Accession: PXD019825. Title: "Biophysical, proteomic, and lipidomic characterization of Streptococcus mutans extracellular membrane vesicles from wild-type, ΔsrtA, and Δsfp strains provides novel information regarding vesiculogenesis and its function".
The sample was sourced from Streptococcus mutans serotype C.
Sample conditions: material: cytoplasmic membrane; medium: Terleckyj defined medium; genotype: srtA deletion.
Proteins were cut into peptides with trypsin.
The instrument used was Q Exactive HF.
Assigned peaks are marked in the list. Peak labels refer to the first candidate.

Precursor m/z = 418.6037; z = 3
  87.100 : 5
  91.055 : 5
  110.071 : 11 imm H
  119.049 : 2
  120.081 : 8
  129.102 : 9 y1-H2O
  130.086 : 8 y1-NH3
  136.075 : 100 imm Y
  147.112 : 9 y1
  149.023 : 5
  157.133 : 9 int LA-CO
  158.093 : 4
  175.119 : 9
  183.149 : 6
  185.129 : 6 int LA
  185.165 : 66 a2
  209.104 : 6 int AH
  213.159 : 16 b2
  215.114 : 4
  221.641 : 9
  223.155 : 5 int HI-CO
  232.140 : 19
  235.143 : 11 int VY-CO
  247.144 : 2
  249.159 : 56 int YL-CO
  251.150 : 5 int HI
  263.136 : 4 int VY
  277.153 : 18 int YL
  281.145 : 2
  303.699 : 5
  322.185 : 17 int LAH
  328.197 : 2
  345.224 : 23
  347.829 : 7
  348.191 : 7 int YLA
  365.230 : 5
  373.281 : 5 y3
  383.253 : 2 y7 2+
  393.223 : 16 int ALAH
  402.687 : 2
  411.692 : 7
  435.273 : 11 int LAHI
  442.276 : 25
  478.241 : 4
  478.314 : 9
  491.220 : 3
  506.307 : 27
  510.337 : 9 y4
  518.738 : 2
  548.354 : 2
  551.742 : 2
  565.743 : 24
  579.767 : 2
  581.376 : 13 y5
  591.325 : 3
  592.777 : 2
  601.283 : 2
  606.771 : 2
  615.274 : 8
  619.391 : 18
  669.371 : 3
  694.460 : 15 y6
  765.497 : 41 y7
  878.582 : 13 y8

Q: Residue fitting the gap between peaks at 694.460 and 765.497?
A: Gap: 71.037 | Match: alanine (A) | Residue mass: 71.037

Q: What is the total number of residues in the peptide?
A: The peptide has 11 residues.

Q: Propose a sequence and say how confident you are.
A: LVYLALAHIIK [99%]

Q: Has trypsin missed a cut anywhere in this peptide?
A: None present.

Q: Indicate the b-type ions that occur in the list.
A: b2.

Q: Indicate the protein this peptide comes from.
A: CRISPR-associated endonuclease Cas9 (cas9, Q8DTE3), residues 153 to 163.

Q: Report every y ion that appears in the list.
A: y1, y3, y4, y5, y6, y7 and y8.